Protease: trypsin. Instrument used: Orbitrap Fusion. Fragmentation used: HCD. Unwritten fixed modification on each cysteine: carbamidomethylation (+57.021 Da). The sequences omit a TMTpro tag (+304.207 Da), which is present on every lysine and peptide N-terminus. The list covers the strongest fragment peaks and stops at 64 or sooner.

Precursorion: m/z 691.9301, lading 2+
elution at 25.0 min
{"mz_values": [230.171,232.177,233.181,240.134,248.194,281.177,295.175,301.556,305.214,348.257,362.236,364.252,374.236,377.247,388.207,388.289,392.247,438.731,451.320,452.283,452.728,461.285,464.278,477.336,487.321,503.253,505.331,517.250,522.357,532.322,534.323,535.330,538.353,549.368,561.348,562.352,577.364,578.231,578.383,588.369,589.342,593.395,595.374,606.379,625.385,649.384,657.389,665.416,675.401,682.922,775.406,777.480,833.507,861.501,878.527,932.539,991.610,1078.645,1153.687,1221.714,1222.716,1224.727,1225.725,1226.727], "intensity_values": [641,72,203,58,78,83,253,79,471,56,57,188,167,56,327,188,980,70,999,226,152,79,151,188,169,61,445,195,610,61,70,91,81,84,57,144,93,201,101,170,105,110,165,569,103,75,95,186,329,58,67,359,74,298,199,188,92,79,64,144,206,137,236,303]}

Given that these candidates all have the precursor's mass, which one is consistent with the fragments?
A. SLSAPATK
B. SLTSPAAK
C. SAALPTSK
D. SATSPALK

It's B: SLTSPAAK. Looking at matched b and y ions, we get 6 for A, 11 for B, 6 for C and 4 for D.

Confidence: confident
Peak labels: 240.134 -> int(PAA), 305.214 -> cleaved tag, 364.252 -> a1, 392.247 -> b1, 451.320 -> y1, 477.336 -> a2, 487.321 -> b2-H2O, 505.331 -> b2, 522.357 -> y2, 578.383 -> a3, 588.369 -> b3-H2O, 593.395 -> y3, 606.379 -> b3, 675.401 -> b4-H2O, 682.922 -> prec-H2O 2+, 777.480 -> y5, 833.507 -> a6, 861.501 -> b6, 878.527 -> y6, 932.539 -> b7, 991.610 -> y7